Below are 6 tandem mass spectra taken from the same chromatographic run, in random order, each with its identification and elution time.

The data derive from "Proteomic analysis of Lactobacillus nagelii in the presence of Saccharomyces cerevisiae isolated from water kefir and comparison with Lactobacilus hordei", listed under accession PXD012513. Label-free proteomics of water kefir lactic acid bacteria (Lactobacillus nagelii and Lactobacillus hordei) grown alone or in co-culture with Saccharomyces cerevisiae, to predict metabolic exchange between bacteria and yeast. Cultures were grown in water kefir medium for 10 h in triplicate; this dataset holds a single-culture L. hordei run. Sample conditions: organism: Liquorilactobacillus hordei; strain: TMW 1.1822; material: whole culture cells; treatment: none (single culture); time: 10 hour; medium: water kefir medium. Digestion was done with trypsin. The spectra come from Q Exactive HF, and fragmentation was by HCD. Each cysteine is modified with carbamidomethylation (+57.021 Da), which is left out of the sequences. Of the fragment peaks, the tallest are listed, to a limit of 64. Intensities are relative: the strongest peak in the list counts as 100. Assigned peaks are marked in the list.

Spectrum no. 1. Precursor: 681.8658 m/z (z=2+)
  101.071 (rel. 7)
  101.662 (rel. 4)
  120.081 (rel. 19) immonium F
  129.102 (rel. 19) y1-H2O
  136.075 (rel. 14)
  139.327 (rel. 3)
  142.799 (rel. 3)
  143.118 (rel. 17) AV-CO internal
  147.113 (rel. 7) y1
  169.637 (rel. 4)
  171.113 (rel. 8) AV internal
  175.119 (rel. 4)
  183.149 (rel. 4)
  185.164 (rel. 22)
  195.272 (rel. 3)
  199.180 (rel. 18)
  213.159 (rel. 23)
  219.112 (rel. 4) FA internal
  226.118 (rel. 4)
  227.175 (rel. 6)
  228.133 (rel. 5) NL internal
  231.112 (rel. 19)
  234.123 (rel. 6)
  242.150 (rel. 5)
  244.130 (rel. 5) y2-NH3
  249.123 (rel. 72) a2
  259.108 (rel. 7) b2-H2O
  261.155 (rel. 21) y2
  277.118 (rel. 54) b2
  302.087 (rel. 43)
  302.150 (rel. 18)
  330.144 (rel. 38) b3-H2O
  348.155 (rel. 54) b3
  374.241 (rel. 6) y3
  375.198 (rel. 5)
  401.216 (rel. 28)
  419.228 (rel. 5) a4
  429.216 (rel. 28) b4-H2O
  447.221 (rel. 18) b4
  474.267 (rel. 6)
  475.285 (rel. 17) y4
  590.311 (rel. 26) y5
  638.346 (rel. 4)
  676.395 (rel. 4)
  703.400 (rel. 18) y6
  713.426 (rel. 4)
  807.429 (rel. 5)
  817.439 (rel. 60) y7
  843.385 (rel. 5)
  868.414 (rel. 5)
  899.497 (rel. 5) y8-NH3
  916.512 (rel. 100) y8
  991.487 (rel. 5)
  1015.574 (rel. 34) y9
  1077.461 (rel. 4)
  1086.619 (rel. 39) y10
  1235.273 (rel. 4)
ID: EFAVVNLDTLNK - confident
Elution time: 87.9 minutes

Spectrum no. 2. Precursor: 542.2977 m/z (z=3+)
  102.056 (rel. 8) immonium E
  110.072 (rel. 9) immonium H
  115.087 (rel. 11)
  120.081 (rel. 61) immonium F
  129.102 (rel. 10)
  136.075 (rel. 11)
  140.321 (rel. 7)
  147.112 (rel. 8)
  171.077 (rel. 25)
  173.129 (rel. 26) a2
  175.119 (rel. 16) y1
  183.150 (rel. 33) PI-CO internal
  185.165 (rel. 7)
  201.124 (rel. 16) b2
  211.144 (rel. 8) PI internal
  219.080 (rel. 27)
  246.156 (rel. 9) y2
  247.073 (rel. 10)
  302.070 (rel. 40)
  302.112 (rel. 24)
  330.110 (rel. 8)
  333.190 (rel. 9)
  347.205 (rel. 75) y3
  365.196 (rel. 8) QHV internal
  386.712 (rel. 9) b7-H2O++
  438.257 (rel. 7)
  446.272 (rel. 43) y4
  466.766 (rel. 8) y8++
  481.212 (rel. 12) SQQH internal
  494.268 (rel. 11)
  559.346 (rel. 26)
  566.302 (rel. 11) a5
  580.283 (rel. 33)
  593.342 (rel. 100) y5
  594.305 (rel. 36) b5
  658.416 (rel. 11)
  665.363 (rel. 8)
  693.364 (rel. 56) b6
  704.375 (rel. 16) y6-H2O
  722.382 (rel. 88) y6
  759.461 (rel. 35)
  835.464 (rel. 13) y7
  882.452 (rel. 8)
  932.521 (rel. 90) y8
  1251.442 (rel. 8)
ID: LSQQHVPIEFVTAR - confident
Elution time: 69.9 minutes

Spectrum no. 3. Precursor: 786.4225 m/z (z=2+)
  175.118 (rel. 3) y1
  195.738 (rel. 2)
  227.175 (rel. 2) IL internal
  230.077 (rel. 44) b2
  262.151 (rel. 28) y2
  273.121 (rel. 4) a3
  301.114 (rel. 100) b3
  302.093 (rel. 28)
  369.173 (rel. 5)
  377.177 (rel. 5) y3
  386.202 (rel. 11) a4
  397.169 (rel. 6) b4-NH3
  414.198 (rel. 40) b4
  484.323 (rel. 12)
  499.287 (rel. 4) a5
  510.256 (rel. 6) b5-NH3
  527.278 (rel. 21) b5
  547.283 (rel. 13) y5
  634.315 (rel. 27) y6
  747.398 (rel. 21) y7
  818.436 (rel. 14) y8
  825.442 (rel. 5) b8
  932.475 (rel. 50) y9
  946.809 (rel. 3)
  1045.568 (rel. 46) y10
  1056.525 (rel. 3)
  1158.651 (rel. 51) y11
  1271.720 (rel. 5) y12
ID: DNAILLNAISGLDSR - confident
Elution time: 107.2 minutes

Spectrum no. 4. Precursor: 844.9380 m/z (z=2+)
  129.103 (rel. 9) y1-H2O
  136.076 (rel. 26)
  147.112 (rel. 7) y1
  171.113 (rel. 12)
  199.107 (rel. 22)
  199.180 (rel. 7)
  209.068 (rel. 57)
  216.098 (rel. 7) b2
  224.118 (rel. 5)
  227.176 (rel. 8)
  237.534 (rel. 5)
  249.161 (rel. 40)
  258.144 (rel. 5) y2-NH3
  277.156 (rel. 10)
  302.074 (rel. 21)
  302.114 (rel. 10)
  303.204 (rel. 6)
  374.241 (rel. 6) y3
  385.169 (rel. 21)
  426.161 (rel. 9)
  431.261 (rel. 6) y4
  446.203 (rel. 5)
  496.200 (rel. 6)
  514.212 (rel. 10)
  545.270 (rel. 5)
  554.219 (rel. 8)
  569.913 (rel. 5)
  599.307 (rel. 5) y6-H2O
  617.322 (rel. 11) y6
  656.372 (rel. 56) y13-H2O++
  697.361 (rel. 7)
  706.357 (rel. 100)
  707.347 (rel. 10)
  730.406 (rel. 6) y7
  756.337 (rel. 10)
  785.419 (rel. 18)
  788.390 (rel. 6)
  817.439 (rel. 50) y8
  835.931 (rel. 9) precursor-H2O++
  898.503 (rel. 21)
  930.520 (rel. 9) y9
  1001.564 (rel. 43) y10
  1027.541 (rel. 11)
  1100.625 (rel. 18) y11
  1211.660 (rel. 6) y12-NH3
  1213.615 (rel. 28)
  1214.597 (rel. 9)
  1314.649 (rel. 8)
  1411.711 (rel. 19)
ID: QSSGTQVAISIGEGVQK - probable
Elution time: 65.9 minutes

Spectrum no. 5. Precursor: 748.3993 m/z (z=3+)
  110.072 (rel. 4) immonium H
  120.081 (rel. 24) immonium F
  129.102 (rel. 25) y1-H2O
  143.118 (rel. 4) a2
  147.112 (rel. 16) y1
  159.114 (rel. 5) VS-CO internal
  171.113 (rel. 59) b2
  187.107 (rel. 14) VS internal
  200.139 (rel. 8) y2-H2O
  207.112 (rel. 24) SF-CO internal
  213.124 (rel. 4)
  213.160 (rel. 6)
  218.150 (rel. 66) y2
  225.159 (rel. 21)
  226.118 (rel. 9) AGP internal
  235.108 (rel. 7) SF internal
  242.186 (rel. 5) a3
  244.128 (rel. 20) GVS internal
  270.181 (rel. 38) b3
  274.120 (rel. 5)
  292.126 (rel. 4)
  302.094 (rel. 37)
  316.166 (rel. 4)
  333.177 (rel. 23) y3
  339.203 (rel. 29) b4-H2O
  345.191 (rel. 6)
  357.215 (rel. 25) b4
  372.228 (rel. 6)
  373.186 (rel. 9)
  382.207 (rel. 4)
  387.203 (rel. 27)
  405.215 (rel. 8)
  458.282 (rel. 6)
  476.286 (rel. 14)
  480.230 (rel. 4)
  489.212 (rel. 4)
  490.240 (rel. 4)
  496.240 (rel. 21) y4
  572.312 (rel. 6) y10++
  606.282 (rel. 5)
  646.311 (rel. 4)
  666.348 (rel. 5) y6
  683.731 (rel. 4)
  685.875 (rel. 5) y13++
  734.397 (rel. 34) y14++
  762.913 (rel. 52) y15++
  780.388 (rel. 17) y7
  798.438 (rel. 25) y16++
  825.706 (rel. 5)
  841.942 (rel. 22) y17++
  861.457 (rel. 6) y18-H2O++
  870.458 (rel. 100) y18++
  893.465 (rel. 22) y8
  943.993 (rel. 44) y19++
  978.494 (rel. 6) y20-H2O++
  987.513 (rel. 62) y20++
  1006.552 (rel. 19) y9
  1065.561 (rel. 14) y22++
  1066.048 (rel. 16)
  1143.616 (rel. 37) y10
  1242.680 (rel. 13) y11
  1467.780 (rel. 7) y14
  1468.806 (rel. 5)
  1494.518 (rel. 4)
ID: IGVSFGSAGPGAVHLLNGLYDAK - confident
Elution time: 102.1 minutes

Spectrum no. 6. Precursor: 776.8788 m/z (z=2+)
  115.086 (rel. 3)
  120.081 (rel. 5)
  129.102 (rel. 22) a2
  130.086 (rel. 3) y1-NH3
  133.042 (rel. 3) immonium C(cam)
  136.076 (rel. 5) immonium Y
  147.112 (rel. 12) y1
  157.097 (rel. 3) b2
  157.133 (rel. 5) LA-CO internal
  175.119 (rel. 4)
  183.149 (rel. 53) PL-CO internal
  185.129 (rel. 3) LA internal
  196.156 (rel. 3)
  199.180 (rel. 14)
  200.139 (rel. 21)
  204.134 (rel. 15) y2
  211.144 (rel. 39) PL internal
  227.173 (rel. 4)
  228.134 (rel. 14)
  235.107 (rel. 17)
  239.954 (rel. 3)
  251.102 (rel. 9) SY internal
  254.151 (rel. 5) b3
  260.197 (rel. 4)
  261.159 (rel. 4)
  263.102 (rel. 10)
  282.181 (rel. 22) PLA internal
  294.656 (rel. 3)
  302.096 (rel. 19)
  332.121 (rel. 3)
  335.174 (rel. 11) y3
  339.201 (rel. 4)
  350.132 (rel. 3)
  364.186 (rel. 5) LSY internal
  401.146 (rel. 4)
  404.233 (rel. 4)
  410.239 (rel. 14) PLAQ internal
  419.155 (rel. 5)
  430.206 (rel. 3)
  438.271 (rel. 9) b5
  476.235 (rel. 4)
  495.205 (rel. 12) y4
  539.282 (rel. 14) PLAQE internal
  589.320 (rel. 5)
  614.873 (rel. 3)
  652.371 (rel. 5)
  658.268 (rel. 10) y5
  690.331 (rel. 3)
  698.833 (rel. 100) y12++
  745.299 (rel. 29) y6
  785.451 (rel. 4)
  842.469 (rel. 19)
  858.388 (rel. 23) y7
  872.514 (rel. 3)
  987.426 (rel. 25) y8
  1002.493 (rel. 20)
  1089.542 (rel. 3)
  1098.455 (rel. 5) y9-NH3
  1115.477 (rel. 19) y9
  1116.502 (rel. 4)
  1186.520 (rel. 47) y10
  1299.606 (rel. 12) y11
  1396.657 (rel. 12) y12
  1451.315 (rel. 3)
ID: GVPLAQELSYCMGK - confident
Elution time: 87.1 minutes